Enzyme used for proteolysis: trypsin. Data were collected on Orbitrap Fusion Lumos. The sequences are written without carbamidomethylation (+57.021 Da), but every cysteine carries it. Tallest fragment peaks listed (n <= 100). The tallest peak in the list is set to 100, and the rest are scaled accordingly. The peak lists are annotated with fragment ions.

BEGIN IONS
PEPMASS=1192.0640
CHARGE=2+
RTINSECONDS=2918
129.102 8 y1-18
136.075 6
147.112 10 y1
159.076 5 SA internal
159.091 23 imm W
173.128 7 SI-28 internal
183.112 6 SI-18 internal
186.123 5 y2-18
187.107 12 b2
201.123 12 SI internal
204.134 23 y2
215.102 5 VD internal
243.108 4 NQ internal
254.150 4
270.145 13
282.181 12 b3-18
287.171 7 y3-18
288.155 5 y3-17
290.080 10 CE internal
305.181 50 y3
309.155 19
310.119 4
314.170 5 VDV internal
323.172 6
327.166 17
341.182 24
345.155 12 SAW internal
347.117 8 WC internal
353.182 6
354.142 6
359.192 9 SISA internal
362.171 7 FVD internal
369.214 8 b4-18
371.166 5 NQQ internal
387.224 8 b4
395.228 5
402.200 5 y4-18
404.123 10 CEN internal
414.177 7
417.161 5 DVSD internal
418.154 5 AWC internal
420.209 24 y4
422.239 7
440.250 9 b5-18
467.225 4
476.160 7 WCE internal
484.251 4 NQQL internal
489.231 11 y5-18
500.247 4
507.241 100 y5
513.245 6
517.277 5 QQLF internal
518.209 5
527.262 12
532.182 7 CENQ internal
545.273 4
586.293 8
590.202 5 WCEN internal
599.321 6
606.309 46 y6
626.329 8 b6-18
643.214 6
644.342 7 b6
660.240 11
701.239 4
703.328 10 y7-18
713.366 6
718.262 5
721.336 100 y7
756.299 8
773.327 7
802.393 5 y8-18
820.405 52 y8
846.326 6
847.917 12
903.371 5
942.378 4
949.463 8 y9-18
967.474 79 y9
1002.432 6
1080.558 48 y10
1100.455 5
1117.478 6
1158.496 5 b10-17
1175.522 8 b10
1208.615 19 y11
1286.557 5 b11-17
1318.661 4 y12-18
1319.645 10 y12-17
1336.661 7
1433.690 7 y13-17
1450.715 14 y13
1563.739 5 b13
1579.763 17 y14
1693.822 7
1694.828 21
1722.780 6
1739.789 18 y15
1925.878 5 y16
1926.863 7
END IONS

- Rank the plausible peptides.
  VSISAWCENQQLFVDVSDTGK
Confidence in the match: 0.99
Runners-up: none